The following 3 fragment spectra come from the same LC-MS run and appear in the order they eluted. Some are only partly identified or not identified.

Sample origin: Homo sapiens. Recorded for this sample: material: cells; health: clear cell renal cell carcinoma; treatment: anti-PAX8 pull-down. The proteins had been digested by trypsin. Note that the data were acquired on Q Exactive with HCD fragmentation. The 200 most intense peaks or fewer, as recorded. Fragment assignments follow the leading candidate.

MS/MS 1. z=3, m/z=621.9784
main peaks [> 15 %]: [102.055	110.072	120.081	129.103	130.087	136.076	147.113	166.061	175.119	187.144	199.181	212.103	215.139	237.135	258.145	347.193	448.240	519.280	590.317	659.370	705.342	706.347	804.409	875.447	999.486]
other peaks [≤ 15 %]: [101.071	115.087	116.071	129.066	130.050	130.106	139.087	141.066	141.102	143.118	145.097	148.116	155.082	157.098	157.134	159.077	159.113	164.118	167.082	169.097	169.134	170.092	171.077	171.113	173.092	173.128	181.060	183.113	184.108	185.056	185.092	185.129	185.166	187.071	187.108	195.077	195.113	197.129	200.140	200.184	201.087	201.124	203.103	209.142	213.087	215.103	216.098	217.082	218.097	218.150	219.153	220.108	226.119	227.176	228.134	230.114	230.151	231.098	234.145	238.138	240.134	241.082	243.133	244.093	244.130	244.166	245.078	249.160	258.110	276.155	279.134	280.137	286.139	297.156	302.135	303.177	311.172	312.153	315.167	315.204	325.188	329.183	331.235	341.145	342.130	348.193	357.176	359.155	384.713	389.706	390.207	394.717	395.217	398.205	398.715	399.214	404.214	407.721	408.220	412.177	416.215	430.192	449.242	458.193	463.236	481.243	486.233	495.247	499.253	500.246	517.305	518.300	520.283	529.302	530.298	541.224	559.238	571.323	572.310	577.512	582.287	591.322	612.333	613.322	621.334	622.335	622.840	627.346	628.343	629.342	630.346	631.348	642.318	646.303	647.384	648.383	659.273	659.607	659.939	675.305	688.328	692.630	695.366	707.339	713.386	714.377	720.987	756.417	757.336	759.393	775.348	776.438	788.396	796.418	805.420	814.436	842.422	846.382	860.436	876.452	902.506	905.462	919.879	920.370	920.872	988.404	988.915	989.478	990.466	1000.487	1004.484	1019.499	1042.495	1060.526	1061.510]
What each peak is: 147.11 y1, 276.16 y2, 347.19 y3, 448.24 y4, 519.28 y5, 590.32 y6, 705.34 y7, 804.41 y8, 875.45 y9, 1004.48 y10, 215.14 b2, 529.30 b5, 630.35 b6, 860.44 b8, 989.48 b9, 495.25 b9++, 1060.53 b10, 129.10 y1-H2O, 130.09 y1-NH3, 258.15 y2-H2O, 329.18 y3-H2O, 572.31 y6-H2O, 197.13 b2-H2O, 612.33 b6-H2O, 613.32 b6-NH3, 713.39 b7-H2O, 842.42 b8-H2O, 486.23 b9-H2O++, 187.14 a2, 226.12 int. AAT-H2O, 244.13 int. AAT, 258.11 int. DAA, 286.14 int. AVD, 297.16 int. KGE-H2O, 302.14 int. TAE, 315.17 int. KGE, 357.18 int. AVDA, 359.16 int. DAAT, 416.22 int. KGET, 102.06 E immonium, 130.11 y1-H2O iso1, 148.12 y1 iso1, 348.19 y3 iso1, 449.24 y4 iso1, 520.28 y5 iso1, 591.32 y6 iso1, 631.35 b6 iso1, 706.35 y7 iso1, 805.42 y8 iso1, 876.45 y9 iso1
Ranking: {"TLKGETTT[Formyl]EAVDAATAEK": 0.50, "TLKGETT[Formyl]TEAVDAATAEK": 0.35}
Organism: Streptococcus sp.
Precursor neutral mass: 1862.913 Da

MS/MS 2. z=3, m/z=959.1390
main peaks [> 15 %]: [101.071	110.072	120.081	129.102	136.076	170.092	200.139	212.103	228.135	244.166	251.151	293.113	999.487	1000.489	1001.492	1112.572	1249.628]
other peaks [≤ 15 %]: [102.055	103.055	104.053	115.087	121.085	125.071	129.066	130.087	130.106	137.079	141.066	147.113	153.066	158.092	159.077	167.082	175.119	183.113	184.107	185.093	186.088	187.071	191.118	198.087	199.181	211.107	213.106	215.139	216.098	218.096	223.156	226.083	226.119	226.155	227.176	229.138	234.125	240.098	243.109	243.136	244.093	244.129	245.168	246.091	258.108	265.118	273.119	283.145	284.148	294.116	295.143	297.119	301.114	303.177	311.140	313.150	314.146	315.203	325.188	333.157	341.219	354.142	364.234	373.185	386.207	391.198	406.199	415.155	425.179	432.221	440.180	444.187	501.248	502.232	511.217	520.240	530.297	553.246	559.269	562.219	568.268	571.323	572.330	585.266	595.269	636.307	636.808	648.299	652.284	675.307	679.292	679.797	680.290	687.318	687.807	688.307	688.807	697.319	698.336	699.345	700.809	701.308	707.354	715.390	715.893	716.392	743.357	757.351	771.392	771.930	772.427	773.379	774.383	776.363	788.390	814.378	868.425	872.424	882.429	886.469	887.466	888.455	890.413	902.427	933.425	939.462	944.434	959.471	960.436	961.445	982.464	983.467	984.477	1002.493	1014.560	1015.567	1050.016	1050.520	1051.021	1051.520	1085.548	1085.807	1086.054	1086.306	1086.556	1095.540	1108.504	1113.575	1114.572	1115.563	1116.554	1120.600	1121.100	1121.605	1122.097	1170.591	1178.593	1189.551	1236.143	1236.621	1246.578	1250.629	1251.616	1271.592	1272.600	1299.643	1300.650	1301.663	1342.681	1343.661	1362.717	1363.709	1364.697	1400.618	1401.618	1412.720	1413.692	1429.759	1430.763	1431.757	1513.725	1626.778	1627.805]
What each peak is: 175.12 y1, 303.18 y2, 432.22 y3, 675.31 y5, 788.39 y6, 902.43 y7, 999.49 y8, 1112.57 y9, 1249.63 y10, 1362.72 y11, 1050.52 y17++, 1178.59 y19++, 391.20 b3, 520.24 b4, 648.30 b5, 776.36 b6, 890.41 b7, 961.45 b8, 1108.50 b9, 1400.62 b11, 700.81 b11++, 757.35 b12++, 1626.78 b13, 882.43 b14++, 158.09 y1-NH3, 982.46 y8-NH3, 1095.54 y9-NH3, 373.19 b3-H2O, 502.23 b4-H2O, 314.15 int. QNA, 325.19 int. LPN, 333.16 int. NAF, 364.23 int. ILH, 406.20 int. YEI, 440.18 int. FYE, 511.22 int. AFYE, 697.32 int. PNLNEE, 101.07 Q immonium, 102.06 E immonium, 110.07 H immonium, 120.08 F immonium, 136.08 Y immonium, 121.09 F immonium iso1, 137.08 Y immonium iso1, 701.31 b11++ iso1, 983.47 y8-NH3 iso1, 984.48 y8-NH3 iso2, 1000.49 y8 iso1, 1001.49 y8 iso2, 1002.49 y8 iso3, 1051.02 y17++ iso1, 1051.52 y17++ iso2, 1113.58 y9 iso1, 1114.57 y9 iso2, 1250.63 y10 iso1, 1363.71 y11 iso1, 1401.62 b11 iso1
Ranking: {"FN[Deamidated]KEQQNAFYEILHLPNLNEEQR": 0.95}
Chemical formula: C128H191N35O41
Bonds covered: 18 of 22
Organism: Staphylococcus aureus
Precursor neutral mass: 2874.395 Da

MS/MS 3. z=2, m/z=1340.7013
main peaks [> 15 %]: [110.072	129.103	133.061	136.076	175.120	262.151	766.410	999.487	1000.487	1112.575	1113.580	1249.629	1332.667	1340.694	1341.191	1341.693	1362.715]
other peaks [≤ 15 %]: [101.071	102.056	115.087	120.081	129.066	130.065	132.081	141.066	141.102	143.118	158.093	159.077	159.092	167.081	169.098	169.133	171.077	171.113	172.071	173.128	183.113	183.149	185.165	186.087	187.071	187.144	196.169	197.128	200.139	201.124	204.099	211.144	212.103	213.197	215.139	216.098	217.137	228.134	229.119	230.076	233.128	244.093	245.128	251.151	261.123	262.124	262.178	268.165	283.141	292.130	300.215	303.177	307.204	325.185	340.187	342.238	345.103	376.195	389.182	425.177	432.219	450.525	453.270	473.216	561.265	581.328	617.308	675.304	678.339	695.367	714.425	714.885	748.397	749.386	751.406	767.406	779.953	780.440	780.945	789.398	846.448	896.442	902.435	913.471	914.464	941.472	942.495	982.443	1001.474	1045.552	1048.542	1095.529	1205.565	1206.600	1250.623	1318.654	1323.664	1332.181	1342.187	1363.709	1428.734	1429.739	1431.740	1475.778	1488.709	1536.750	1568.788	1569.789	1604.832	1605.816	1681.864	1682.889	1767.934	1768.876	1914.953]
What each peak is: 175.12 y1, 303.18 y2, 902.44 y7, 999.49 y8, 1112.58 y9, 1428.73 y12, 215.14 b2, 158.09 y1-NH3, 617.31 y5-NH3, 982.44 y8-NH3, 1095.53 y9-NH3, 913.47 y16-H2O++, 197.13 b2-H2O, 325.19 b3-H2O, 187.14 a2, 101.07 Q immonium, 110.07 H immonium, 1000.49 y8 iso1, 1113.58 y9 iso1, 1429.74 y12 iso1
Ranking: {"TLQGHSVIRSATNTTLPHMLMSQR picked at isotope +1": 0.70, "TLQ[Deamidated]GHSVIRSATNTTLPHMLMSQR": 0.15}
Organism: Homo sapiens
Precursor neutral mass: 2679.388 Da (M+1 peak)